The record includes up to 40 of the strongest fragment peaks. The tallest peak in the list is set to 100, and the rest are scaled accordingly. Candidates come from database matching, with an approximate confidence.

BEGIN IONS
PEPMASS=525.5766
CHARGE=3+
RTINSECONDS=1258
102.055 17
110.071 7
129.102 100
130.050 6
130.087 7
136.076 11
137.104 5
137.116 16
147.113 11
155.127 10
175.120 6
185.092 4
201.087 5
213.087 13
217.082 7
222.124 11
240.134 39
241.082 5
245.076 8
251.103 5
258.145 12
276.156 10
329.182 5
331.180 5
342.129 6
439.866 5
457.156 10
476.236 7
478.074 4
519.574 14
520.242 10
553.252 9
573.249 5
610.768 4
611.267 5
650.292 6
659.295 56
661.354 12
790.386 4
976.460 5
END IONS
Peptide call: EKPDQ[Deamidated]DAEGKAEEK, 99%
Modified residues: deamidation on Q5
Formula: C64H103N17O29
Calculated mass: 1573.7108 Da
Error: -1.8 ppm
Explained intensity: 78%
Bond coverage: 8 of 13
Protein match: Brain acid soluble protein 1 (BASP1, P80723)
Residues: 56-69
Species: Homo sapiens
Precursor neutral mass: 1573.708 Da
Marked peaks:
* 102.055 = a_1
* 129.102 = y_1-18
* 130.087 = y_1-17
* 147.113 = y_1
* 185.092 = int. PD-28
* 201.087 = int. AE
* 213.087 = int. PD
* 217.082 = int. DQ[Deamidated]-28
* 240.134 = b_2-18
* 245.076 = int. DQ[Deamidated]
* 258.145 = b_2
* 276.156 = y_2
* 329.182 = int. KAE
* 331.180 = y_6^2+
* 342.129 = int. PDQ[Deamidated]
* 439.866 = y_12^3+
* 457.156 = int. PDQ[Deamidated]D
* 476.236 = y_4
* 519.574 = p-18^3+
* 553.252 = y_10^2+
* 610.768 = y_11^2+
* 611.267 = y_11^2+ isotope
* 650.292 = b_12^2+
* 659.295 = y_12^2+
* 661.354 = y_6
* 976.460 = y_9

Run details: Organism: Homo sapiens. Proteins were digested with trypsin. Fragment ions were generated by HCD.